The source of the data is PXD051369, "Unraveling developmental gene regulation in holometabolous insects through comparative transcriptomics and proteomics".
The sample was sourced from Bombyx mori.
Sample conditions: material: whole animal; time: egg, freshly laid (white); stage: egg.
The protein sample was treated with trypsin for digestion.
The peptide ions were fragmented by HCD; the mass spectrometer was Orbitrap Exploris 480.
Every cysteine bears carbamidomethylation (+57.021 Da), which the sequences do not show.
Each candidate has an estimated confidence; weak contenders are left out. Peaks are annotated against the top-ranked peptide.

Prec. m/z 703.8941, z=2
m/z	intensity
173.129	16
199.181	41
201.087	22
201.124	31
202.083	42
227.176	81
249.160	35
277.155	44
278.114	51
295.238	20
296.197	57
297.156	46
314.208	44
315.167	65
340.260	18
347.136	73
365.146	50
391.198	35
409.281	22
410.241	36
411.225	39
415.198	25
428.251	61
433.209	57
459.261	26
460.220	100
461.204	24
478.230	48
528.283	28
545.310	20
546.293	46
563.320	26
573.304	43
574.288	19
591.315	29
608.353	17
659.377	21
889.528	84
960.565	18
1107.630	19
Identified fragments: b2 at 201.087; y6 at 608.353; y9 at 889.528; y10 at 960.565; y11 at 1107.630
Best candidate: EAVFAPIAPAAPPR (very likely, 90%)
Theoretical neutral mass: 1405.7718 Da
Error: +1.3 ppm
Bond coverage: 5 of 13
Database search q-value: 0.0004
From protein: Eukaryotic translation initiation factor 4E transporter-like (A0A8R2QZT8)
Protein positions: 506-519
Precursor neutral mass: 1405.774 Da